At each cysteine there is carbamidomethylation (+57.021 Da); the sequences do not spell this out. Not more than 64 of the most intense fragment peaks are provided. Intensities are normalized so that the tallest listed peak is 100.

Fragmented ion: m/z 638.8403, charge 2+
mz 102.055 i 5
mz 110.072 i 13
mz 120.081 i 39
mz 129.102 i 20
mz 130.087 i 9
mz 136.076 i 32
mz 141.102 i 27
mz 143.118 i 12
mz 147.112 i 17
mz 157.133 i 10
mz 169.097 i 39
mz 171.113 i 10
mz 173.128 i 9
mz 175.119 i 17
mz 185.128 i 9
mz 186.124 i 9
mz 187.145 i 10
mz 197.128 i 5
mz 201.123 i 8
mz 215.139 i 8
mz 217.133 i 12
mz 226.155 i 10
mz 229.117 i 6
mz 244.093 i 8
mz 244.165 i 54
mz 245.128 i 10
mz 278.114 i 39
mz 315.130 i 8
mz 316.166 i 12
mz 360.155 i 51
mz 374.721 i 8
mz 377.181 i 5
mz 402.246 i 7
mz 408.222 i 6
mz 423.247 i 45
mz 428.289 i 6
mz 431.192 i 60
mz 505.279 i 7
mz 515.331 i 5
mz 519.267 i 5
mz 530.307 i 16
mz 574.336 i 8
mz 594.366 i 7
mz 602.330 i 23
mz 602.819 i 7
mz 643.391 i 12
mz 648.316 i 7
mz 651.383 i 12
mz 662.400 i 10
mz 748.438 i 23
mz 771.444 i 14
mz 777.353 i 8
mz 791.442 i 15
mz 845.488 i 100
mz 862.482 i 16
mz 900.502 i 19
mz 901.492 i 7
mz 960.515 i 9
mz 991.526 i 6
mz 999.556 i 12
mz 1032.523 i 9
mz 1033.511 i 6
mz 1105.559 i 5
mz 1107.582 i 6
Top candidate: APFDPPGPPGVPK as its M+1 isotope (90%)
Mods: none
Chemical formula: C61H90N14O16
Share of listed intensity explained: 58%
Order not fixed by the main ion series: P8-V11
Annotated peaks:
120.081: immonium F
129.102: y1-H2O+
130.087: y1-NH3+
141.102: a2+
147.112: y1+
169.097: b2+
197.128: int(VP)
217.133: int(PF-CO)
226.155: y2-H2O+
244.165: y2+
245.128: int(PF)
316.166: b3+
360.155: int(PFD)
374.721: y8++
423.247: y9++
431.192: b4+
505.279: int(PGPPGV)
594.366: y6+
602.819: y12++
651.383: y7+
748.438: y8+
845.488: y9+
960.515: y10+
1032.523: b11+
1107.582: y11+
Probable second peptide in the scan: YNVEQIANAVR, charge 2, m/z 638.84; its peaks: y1+ 175.119, b2+ 278.114, b3+ 377.181, y5+ 530.307, y6+ 643.391, y7+ 771.444, y9+ 999.556

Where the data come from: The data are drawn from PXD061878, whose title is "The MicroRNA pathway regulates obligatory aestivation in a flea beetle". Organism of origin: Psylliodes chrysocephalus. Conditions of this sample: material: whole body, adult females (pool of 4). Cleaved with trypsin. Peptides were fragmented with HCD and the spectra were recorded on Q Exactive.